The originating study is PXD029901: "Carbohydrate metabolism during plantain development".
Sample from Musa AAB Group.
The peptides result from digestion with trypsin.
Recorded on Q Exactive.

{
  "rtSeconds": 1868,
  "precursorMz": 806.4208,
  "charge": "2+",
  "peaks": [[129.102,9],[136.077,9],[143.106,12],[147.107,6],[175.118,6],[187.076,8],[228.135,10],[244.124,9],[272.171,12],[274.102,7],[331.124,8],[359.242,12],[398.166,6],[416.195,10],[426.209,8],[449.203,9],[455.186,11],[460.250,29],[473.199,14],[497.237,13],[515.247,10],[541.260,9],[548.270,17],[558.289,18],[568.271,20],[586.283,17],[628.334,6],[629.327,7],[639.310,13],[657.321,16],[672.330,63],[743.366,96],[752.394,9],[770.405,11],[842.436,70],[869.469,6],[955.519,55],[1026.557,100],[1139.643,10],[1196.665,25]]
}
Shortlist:
* AASGEGIALVAPDTSPR (high)
Modified residues: none | Formula: C68H114N20O25 | Precursor error: +0.4 ppm | Matched intensity: 80% | Measured neutral mass: 1610.827 Da | Residues the ladder does not order: A1-E5, P12-D13, T14-S15
Identified fragments: 175.12 [y1], 272.17 [y2], 274.10 [internal SGE], 331.12 [internal SGEG], 398.17 [b5-H2O], 455.19 [b6-H2O], 460.25 [y4], 473.20 [b6], 558.29 [a7], 568.27 [b7-H2O], 586.28 [b7], 629.33 [a8], 639.31 [b8-H2O], 657.32 [b8], 672.33 [y6], 743.37 [y7], 752.39 [b9-H2O], 770.41 [b9], 842.44 [y8], 869.47 [b10], 955.52 [y9], 1026.56 [y10], 1139.64 [y11], 1196.67 [y12]